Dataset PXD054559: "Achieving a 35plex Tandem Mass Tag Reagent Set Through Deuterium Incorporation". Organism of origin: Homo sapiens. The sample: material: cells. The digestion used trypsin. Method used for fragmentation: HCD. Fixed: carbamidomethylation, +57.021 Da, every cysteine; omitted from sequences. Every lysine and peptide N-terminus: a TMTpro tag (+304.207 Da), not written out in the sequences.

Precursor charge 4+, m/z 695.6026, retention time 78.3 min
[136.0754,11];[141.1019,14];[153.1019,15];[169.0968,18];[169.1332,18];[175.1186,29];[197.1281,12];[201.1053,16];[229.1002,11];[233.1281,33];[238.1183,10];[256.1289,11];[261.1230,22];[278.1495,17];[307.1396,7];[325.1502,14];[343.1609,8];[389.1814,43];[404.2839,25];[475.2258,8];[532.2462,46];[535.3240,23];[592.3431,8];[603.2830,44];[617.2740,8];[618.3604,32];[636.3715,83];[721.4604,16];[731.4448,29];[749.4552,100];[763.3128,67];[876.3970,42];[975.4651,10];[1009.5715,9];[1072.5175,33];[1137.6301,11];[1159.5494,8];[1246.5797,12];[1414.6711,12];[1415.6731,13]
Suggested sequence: VMTIPYQPMPASSPVICAGGQDR, probability 99%
Modified residues: only the fixed ones | Elemental formula: C114[13C]7H196N30[15N]2O36S3 | Calculated monoisotopic mass: 2778.3828 Da | Share of listed intensity explained: 94% | Protein match: Poly(rC)-binding protein 1 (PCBP1, Q15365) | Residues: 178-200 | Measured neutral mass: 2778.381 Da
Fragment ions:
749.4552  b4
636.3715  b3
763.3128  y7
532.2462  y5
603.2830  y6
389.1814  int PYQ
876.3970  y8
1072.5175  y10
233.1281  int PY-CO
618.3604  b3-H2O
175.1186  y1
731.4448  b4-H2O
404.2839  b1
535.3240  b2
261.1230  int PY
169.0968  int PA
169.1332  int PV-CO
721.4604  a4
201.1053  int PM-CO
141.1019  int PA-CO
1415.6731  y14 iso1
1414.6711  y14
197.1281  int PV
1246.5797  y12
229.1002  int PM
1137.6301  b7
256.1289  int PAS
136.0754  Imm-Y
238.1183  y4++
975.4651  y9
1009.5715  b6
1159.5494  y11
343.1609  int PASS
617.2740  int PYQPM
475.2258  y4